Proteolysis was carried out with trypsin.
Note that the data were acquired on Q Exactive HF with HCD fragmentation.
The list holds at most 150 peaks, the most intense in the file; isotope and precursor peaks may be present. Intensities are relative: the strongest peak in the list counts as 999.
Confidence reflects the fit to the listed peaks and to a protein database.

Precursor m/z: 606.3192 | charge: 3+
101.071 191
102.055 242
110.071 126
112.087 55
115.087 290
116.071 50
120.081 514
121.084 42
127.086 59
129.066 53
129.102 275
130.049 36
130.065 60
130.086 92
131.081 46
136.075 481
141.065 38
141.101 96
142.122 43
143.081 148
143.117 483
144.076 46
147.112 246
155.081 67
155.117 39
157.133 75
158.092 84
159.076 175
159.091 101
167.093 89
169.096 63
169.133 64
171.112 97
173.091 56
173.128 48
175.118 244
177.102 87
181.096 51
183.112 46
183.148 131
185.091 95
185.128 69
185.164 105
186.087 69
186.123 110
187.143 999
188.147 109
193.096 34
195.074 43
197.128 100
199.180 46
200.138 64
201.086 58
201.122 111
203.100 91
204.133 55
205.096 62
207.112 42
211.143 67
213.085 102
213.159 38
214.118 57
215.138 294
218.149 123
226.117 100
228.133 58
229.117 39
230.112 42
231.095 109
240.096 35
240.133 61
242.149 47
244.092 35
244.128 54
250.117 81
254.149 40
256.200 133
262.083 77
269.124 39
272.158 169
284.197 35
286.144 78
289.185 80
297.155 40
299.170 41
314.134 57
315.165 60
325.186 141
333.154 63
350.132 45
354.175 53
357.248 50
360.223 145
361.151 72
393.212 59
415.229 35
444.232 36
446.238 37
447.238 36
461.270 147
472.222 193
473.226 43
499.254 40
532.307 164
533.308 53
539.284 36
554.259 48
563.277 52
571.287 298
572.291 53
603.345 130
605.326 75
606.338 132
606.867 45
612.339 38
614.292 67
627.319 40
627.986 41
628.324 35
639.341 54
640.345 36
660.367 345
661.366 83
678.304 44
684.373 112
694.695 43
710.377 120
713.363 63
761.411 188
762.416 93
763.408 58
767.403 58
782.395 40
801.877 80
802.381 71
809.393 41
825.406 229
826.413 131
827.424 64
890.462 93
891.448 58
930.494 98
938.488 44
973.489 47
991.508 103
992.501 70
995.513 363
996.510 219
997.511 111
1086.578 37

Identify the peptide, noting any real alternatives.
AAPLNM(ox)VITETGAATAAAK [secure, 99%]

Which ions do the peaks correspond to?
147.11 = y1+ +K | 218.15 = y2+ +A | 289.19 = y3+ +A | 360.22 = y4+ +A | 461.27 = y5+ +T | 532.31 = y6+ +A | 603.35 = y7+ +A | 660.37 = y8+ +G | 761.41 = y9+ +T | 890.46 = y10+ +E | 991.51 = y11+ +T | 143.08 = b2+ +AA | 240.13 = b3+ +P | 614.29 = b6+ +LNM(ox) | 713.36 = b7+ +V | 129.10 = y1-H2O+ | 130.09 = y1-NH3+ | 200.14 = y2-H2O+ | 201.12 = y2-NH3+ | 272.16 = y3-NH3+ | 973.49 = y11-H2O+ | 1086.58 = y12-H2O+ | 115.09 = a2+ | 214.12 = internal-AAA | 226.12 = internal-AAT-H2O | 230.11 = internal-TGA | 244.13 = internal-AAT | 315.17 = internal-AATA | 325.19 = internal-PLN | 361.15 = internal-NM(ox)V | 472.22 = internal-PLNM(ox) | 571.29 = internal-PLNM(ox)V | 684.37 = internal-PLNM(ox)VI | 102.06 = immonium E | 473.23 = internal-PLNM(ox) M+1 | 533.31 = y6+ M+1 | 572.29 = internal-PLNM(ox)V M+1 | 661.37 = y8+ M+1 | 762.42 = y9+ M+1

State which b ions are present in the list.
b2, b3, b6 and b7.